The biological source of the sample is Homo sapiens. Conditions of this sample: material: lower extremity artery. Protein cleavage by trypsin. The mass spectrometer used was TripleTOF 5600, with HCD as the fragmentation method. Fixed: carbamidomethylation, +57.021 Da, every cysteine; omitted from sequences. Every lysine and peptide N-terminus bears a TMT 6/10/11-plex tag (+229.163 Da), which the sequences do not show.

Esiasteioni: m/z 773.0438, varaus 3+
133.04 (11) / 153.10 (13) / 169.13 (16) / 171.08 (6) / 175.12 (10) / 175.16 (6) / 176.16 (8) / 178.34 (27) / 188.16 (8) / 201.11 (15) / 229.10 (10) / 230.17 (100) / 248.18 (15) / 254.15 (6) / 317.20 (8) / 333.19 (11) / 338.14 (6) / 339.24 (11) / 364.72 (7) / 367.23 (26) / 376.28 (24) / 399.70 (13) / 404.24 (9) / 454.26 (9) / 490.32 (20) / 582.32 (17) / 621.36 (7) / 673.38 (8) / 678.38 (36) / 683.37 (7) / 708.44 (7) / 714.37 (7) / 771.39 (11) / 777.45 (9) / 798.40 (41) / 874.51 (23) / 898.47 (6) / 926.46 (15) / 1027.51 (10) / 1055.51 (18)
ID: HSQTDQEPMCPVGMNK
Reliability: 99%
Modified residues: only the fixed ones; Monoisotopic mass: 2316.1067 Da; Precursor mass error: +1.3 ppm; Intensity explained: 71%; Backbone bonds with an ion: 13 of 15; From protein: Collagen alpha-2(IV) chain (COL4A2, P08572); Location: 1495-1510; Precursor neutral mass: 2316.110 Da
Peak assignments:
| m/z | ion |
|---|---|
| 133.04 | Imm-C(cam) |
| 201.11 | internal PM-CO |
| 229.10 | internal PM |
| 230.17 | whole tag |
| 254.15 | internal PVG |
| 333.19 | b4-H2O^2+ |
| 339.24 | a1 |
| 367.23 | b1 |
| 376.28 | y1 |
| 399.70 | b5^2+ |
| 454.26 | b2 |
| 490.32 | y2 |
| 582.32 | b3 |
| 621.36 | y3 |
| 678.38 | y4 |
| 683.37 | b4 |
| 777.45 | y5 |
| 798.40 | b5 |
| 874.51 | y6 |
| 926.46 | b6 |
| 1027.51 | a7 |
| 1055.51 | b7 |